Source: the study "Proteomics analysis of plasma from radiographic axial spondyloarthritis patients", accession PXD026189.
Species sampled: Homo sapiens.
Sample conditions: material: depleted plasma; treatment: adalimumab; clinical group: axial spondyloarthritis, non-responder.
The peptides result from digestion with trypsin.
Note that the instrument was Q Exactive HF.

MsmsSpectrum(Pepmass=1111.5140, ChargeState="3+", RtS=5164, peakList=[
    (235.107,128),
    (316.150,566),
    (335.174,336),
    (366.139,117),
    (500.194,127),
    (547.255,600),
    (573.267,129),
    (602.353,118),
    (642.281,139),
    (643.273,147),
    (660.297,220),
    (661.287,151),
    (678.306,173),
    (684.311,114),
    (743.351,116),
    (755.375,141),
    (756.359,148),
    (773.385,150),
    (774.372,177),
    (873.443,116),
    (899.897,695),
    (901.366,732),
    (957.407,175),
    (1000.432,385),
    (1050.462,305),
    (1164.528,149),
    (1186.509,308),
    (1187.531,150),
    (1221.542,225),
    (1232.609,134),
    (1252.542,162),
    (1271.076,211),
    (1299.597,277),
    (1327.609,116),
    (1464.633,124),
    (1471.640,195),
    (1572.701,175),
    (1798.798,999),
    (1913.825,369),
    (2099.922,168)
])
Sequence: SLDFNTLVDNISVDPETGDLWVGC(cam)HPN(deam)GMK isolated at M+1, probable, 90%
Cleavages seen: 16 of 29 | Taxon: Homo sapiens | Measured neutral mass: 3331.520 Da (M+1 peak) | Residues whose order the peaks leave open: S1-D3, F4-T6, D9-I11, S12-V13, P15-E16, G18-D19, G23-C24, P26-N27, G28-K30
Matched peaks: 1798.798: y16 | 901.366: y8 | 899.897: y16^2 | 547.255: y5 | 316.150: b3 | 1000.432: y9 | 1913.825: y17 | 335.174: y3 | 1186.509: y10 | 1050.462: y19^2 | 1299.597: y11 | 1221.542: y22^2 | 660.297: b6-H2O | 1271.076: y23^2 | 1471.640: y13 | 774.372: b7-NH3 | 1572.701: y14 | 957.407: y17^2 | 678.306: b6 | 2099.922: y19 | 661.287: b6-NH3 | 773.385: b7-H2O | 1232.609: b11 | 873.443: b8-NH3 | 1327.609: y24^2 | 684.311: y6